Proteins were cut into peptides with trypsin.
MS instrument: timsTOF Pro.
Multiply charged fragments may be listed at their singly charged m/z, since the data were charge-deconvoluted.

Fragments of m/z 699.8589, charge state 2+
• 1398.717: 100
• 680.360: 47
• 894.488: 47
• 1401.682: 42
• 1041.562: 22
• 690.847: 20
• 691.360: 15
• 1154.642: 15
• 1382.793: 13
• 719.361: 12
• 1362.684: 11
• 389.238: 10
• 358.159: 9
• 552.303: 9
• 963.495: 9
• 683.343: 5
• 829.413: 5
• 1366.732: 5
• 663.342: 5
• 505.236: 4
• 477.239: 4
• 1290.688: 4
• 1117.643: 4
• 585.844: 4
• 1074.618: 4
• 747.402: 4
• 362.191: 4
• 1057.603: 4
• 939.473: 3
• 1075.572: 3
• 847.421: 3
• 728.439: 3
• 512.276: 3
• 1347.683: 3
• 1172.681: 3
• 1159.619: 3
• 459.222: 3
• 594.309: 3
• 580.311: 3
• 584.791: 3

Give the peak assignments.
y3 +IEK 389.238
y4 +Y 552.303
y5 +Q 680.360
y6 +K[hydroxyisobutyryl] 894.488
y7 +F 1041.562
y8 +L 1154.642
b3 +EDL 358.159
b4 +F 505.236
b5 +K[hydroxyisobutyryl] 719.361
b6 +Q 847.421
y5-NH3 663.342
y7-H2O(2+) 512.276
b6-H2O 829.413
p-H2O(2+) 690.847
p 1398.717

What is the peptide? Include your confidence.
1) EDLFK[hydroxyisobutyryl]QYIEK, probability 0.90